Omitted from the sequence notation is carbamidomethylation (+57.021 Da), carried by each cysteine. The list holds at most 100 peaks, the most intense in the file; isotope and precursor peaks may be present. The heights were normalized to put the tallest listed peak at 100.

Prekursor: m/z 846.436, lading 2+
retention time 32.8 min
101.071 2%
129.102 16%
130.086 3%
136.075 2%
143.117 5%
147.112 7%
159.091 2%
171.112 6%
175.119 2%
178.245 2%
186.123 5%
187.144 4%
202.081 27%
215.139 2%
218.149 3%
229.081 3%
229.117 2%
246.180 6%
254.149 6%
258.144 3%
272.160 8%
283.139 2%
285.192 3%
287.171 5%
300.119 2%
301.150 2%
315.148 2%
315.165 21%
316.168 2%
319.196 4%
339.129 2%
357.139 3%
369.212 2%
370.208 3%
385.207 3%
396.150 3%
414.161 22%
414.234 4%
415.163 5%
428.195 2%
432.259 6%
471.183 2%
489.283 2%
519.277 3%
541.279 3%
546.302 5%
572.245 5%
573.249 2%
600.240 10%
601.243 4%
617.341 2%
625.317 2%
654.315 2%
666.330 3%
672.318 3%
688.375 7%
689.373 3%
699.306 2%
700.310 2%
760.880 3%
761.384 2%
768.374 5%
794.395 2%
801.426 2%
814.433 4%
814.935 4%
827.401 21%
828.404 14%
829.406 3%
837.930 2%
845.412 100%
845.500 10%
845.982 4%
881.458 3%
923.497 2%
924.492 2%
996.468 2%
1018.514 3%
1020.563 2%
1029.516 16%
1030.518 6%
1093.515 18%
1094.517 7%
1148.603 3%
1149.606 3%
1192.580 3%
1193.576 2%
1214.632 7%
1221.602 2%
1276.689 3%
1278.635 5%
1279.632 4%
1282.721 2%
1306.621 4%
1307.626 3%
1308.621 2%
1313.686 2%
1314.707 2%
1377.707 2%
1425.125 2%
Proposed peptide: SNIVGKPMAQLM(ox)MQK
Reliability: weak, 55%
Other possibilities: SNIVGKPMAQLMM(ox)QK (weak, 40%)
Same sequence; the site is what is uncertain.
From protein: Bifunctional protein FolD (folD, A0A0S3UI34); Species: Prevotella intermedia; Neutral mass: 1690.857 Da
Ion assignments (first sequence):
immonium Q: 101.071
y1-H2O+: 129.102
y1-NH3+: 130.086
y1+: 147.112
b2+: 202.081
y2-NH3+: 258.144
internal-VGK: 285.192
a3+: 287.171
b3+: 315.165
b3+ M+1: 316.168
b4+: 414.234
internal-PMAQ: 428.195
internal-PMAQL: 541.279
y5+: 666.330
y6+: 794.395
y7-CH4SO+: 801.426
precursor-CH4SO++: 814.433
precursor-CH4SO++ M+1: 814.935
precursor-NH3++: 837.930
b9-NH3+: 881.458
y8+: 996.468
y9-CH4SO+: 1029.516
y9-CH4SO+ M+1: 1030.518
y9+: 1093.515
y9+ M+1: 1094.517
y11-CH4SO+: 1214.632
y10+: 1221.602
y11+: 1278.635
y11+ M+1: 1279.632
y12+: 1377.707

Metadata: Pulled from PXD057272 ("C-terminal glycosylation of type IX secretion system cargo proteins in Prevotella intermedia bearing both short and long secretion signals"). This one is from Prevotella intermedia ATCC 25611 = DSM 20706. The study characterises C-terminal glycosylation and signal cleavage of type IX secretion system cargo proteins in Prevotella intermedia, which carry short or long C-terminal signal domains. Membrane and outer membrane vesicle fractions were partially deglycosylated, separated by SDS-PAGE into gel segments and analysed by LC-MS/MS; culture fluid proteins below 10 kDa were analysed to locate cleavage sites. Anaerobic culture 24 h; membrane, vesicle and culture fluid fractions; partial TFMS deglycosylation; SDS-PAGE into 12 gel segments, in-gel trypsin digestion; nanoLC-MS/MS on Orbitrap Fusion Lumos with FAIMS (-25/-45 V), HCD and targeted CID. Conditions of this sample: strain: ATCC 25611; medium: brain-heart infusion and tryptic soy broth with hemin, vitamin K and cysteine; time: 24 h growth. The protease here was trypsin. Measured on Orbitrap Fusion Lumos.